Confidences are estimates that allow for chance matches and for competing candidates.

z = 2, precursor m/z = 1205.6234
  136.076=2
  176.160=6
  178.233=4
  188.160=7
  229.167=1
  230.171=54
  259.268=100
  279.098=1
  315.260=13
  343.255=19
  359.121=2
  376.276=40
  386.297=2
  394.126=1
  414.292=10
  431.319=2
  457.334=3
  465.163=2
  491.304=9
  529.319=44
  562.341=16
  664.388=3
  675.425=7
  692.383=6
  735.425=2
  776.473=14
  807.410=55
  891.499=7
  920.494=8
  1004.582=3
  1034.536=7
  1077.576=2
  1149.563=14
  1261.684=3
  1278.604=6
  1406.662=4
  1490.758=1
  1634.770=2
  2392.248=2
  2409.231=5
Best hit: (tmt)-LADYDINDEQLDTIADK(tmt)
Probability: 99%
Modified residues: a TMT 6/10/11-plex tag on the N-terminus and a TMT 6/10/11-plex tag on K17; Molecular formula: C99[13C]8H170N22[15N]2O38; Calculated monoisotopic mass: 2409.2317 Da; Error: +0.2 ppm; Matched intensity: 73%; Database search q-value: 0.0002; Source protein: Probable NADH-dependent butanol dehydrogenase 1 (yugJ, O05239); Protein's organism: Bacillus subtilis; Precursor neutral mass: 2409.232 Da; Residues whose order the peaks leave open: none
Fragment ions: 136.076 imm(Y) | 230.171 intact tag | 279.098 internal-DY | 315.260 a1 | 343.255 b1 | 359.121 internal-NDE | 376.276 y1 | 386.297 a2 | 394.126 internal-DYD | 414.292 b2 | 465.163 internal-ADYD | 491.304 y2 | 529.319 b3 | 562.341 y3 | 664.388 a4 | 675.425 y4 | 692.383 b4 | 776.473 y5 | 807.410 b5 | 891.499 y6 | 920.494 b6 | 1004.582 y7 | 1034.536 b7 | 1149.563 b8 | 1261.684 y9 | 1278.604 b9 | 1406.662 b10 | 1490.758 y11 | 1634.770 b12

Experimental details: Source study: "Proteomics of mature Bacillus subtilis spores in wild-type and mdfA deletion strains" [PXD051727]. Source species: Bacillus subtilis PY79. Recorded for this sample: strain: PY79; material: mature spores; extract: high pH reversed-phase peptide fraction; fraction: 2. The protease here was trypsin. Spectra were acquired on Orbitrap Fusion.